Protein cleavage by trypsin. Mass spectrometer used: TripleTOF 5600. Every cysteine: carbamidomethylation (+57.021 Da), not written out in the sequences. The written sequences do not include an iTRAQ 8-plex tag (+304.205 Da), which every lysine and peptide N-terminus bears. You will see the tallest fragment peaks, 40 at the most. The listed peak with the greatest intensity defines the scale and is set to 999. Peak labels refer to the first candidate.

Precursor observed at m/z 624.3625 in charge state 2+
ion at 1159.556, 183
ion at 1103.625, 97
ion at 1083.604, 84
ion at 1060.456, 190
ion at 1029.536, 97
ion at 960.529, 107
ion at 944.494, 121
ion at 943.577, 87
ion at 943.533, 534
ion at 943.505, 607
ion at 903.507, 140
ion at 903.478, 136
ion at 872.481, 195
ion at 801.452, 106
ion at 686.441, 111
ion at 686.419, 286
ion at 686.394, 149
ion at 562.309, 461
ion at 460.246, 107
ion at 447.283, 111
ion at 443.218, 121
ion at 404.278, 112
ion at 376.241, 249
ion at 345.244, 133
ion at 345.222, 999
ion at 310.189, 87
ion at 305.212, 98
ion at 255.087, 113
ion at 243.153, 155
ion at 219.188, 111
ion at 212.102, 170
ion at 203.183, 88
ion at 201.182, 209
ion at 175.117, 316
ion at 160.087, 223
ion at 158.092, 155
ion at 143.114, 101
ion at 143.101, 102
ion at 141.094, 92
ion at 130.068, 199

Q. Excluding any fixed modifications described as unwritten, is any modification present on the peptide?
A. No.

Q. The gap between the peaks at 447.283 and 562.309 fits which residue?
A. Observed 115.026, residue mass 115.027, matched to aspartate (D).

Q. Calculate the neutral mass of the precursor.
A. Take the m/z, subtract 1.00728, multiply what remains by 2, and you get 1246.710 Da.

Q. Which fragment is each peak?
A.
mz,ion
175.117,y1
345.222,y3
460.246,y4
686.419,y6
801.452,y7
872.481,y8
447.283,b2
562.309,b3
903.507,b6
960.529,b7
158.092,y1-NH3
443.218,y4-NH3
305.212,cleaved tag

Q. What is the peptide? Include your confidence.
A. AADIIDGLR
Confidence: almost certain, 99%